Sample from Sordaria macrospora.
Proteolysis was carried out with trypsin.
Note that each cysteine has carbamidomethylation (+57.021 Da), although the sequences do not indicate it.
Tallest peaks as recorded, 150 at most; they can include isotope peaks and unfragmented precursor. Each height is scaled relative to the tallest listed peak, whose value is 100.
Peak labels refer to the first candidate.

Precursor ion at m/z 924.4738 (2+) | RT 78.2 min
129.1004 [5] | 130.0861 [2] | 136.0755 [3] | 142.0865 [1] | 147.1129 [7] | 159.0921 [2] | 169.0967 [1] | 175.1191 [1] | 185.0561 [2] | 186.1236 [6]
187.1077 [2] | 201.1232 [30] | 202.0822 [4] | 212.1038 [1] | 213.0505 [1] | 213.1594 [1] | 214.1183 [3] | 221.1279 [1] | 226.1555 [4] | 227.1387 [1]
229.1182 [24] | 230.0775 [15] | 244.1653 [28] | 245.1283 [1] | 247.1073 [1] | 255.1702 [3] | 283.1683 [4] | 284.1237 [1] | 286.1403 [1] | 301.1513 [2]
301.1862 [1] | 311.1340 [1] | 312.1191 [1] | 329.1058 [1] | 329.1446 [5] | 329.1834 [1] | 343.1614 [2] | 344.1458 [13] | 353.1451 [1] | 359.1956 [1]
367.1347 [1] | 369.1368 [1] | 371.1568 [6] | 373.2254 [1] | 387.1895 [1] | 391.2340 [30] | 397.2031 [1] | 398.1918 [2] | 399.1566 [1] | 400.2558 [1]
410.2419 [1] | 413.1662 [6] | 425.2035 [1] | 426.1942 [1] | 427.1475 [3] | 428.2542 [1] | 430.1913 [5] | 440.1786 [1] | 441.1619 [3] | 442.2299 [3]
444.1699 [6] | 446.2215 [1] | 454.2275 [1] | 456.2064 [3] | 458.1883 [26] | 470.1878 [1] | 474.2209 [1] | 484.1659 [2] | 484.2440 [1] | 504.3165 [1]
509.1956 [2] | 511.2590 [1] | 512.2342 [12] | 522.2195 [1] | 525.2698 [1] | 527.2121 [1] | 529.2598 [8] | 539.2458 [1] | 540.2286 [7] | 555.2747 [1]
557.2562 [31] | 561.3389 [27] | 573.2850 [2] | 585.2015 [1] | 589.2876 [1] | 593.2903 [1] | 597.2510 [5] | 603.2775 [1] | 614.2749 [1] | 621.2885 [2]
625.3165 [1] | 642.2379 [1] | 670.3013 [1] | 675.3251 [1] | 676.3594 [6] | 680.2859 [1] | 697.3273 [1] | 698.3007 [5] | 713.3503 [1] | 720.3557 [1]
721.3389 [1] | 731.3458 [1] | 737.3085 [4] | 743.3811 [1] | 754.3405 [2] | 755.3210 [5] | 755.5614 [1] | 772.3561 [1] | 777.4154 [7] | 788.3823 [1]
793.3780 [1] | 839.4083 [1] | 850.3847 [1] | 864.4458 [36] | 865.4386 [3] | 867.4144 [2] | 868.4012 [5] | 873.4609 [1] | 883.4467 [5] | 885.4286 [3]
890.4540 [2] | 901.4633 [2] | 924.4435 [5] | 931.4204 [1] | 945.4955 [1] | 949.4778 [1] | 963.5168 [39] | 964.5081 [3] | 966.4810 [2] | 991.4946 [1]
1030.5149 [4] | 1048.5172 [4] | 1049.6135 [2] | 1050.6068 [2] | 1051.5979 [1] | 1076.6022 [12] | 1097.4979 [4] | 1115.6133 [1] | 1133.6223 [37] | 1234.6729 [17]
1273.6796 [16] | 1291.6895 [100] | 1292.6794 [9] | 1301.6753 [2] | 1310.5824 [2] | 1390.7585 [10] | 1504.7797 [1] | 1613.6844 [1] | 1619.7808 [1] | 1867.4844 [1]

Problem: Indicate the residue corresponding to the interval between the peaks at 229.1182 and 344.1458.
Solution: It works out to 115.0276, which fits aspartate (D) (residue mass 115.0269).

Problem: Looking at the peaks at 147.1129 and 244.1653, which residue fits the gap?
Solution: The gap equals 97.0524 and corresponds to proline (P), which has a residue mass of 97.0528.

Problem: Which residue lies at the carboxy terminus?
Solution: K (lysine).

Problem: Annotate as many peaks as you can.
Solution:
  147.1129 y(1)
  244.1653 y(2)
  391.2340 y(3)
  504.3165 y(4)
  561.3389 y(5)
  777.4154 y(7)
  864.4458 y(8)
  963.5168 y(9)
  1076.6022 y(10)
  1133.6223 y(11)
  1234.6729 y(12)
  1291.6895 y(13)
  1390.7585 y(14)
  229.1182 b(2)
  344.1458 b(3)
  458.1883 b(4)
  557.2562 b(5)
  614.2749 b(6)
  885.4286 b(9)
  130.0861 y(1)-17
  226.1555 y(2)-18
  227.1387 y(2)-17
  373.2254 y(3)-18
  945.4955 y(9)-18
  1115.6133 y(11)-18
  1273.6796 y(13)-18
  440.1786 b(4)-18
  441.1619 b(4)-17
  539.2458 b(5)-18
  540.2286 b(5)-17
  597.2510 b(6)-17
  698.3007 b(7)-17
  754.3405 b(8)-18
  755.3210 b(8)-17
  867.4144 b(9)-18
  868.4012 b(9)-17
  966.4810 b(10)-18
  201.1232 a(2)
  430.1913 a(4)
  529.2598 a(5)
  169.0967 internal-VS-18
  186.1236 internal-NV-28
  187.1077 internal-VS
  202.0822 internal-DN-28
  213.1594 internal-IV
  214.1183 internal-NV
  230.0775 internal-DN
  245.1283 internal-FP
  286.1403 internal-DGI
  329.1446 internal-DNV
  329.1834 internal-GTGI
  343.1614 internal-IDN
  387.1895 internal-TDGI
  442.2299 internal-IDNV

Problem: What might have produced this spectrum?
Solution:
- DIDNVGTGIVSTDGIFPK: very high, 99%